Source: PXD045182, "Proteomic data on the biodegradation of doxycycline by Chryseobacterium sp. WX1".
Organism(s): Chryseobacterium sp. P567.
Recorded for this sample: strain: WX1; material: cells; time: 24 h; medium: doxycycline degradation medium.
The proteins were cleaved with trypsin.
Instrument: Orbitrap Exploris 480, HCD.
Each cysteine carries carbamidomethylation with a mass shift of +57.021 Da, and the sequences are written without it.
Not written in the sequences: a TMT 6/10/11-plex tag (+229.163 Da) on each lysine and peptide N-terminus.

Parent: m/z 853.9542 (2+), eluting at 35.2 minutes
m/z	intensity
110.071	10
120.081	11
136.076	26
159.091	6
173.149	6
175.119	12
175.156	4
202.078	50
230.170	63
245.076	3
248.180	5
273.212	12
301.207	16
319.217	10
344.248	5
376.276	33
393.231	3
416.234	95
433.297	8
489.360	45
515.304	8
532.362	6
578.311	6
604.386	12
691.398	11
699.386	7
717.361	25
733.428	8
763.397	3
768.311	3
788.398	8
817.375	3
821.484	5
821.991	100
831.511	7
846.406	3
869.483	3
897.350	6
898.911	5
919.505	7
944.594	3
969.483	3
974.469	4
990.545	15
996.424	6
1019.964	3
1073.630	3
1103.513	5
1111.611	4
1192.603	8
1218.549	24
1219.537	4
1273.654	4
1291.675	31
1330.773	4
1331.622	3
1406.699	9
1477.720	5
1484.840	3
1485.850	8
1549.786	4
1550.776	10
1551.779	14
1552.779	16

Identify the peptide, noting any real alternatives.
AN(deam)VSDAWEDIK
Confidence in the match: 99%

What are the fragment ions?
m/z 416.234: b2
m/z 230.170: intact tag
m/z 489.360: y2
m/z 376.276: y1
m/z 1291.675: y9
m/z 717.361: b5
m/z 1218.549: b9
m/z 301.207: b1
m/z 990.545: y6
m/z 604.386: y3
m/z 273.212: a1
m/z 1406.699: y10
m/z 1192.603: y8
m/z 515.304: b3
m/z 733.428: y4
m/z 788.398: b6
m/z 919.505: y5
m/z 159.091: imm(W)
m/z 1103.513: b8
m/z 974.469: b7
m/z 1273.654: y9-H2O
m/z 1331.622: b10
m/z 245.076: ED internal

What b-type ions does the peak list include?
b1, b2, b3, b5, b6, b7, b8, b9 and b10.